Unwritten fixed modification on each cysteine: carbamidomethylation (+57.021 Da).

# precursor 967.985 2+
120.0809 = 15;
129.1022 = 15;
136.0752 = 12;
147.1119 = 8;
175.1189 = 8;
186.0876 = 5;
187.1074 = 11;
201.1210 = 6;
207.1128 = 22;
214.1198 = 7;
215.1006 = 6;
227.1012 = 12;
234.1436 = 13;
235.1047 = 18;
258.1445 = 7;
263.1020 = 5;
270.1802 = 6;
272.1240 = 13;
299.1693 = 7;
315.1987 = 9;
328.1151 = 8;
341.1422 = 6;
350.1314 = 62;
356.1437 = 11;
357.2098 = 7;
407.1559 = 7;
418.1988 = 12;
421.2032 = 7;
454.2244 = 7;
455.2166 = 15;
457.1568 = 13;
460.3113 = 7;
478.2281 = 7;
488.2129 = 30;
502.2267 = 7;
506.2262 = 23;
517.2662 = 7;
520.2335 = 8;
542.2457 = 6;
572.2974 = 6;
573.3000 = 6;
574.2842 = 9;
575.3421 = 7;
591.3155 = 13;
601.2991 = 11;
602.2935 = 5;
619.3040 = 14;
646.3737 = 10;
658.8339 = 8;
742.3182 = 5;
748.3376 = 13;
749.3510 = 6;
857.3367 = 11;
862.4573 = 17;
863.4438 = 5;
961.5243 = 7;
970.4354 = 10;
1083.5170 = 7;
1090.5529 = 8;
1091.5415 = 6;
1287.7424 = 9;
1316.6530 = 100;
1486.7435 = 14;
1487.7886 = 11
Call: SFDVGLPEEVSEADLISK
Confidence: 0.99
Other possibilities: none
Modifications: none | Molecular formula: C85H135N19O32 | Calculated mass: 1933.9521 Da | Explained intensity: 64% | Backbone bonds with an ion: 13 of 17 | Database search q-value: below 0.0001 | Residues whose order the peaks leave open: S1-F2, P7-E8, S11-E12
Matched peaks: imm F at 120.08; y1-H2O at 129.10; y1 at 147.11; internal-VS at 187.11; internal-IS at 201.12; a2 at 207.11; internal-DV at 215.10; internal-PE at 227.10; y2 at 234.14; b2 at 235.10; internal-FD at 263.10; internal-VGL at 270.18; internal-DVG at 272.12; b3 at 350.13; internal-PEE at 356.14; y4 at 460.31; a5 at 478.23; b5-H2O at 488.21; b5 at 506.23; internal-PEEVS at 542.25; y5 at 575.34; b6-H2O at 601.30; b6 at 619.30; y6 at 646.37; y12²⁺ at 658.83; y8 at 862.46; y9 at 961.52; y10 at 1090.55; y12 at 1316.65; y14 at 1486.74

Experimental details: In terms of species, the sample is from Arabidopsis thaliana. Experimental condition: strain: Col-0; material: seedling nuclei; time: 15-day-old seedlings; medium: MS medium with 1% sucrose; extract: nuclear protein extract. Digestion of the proteins employed trypsin. Acquisition was done on Q Exactive Plus.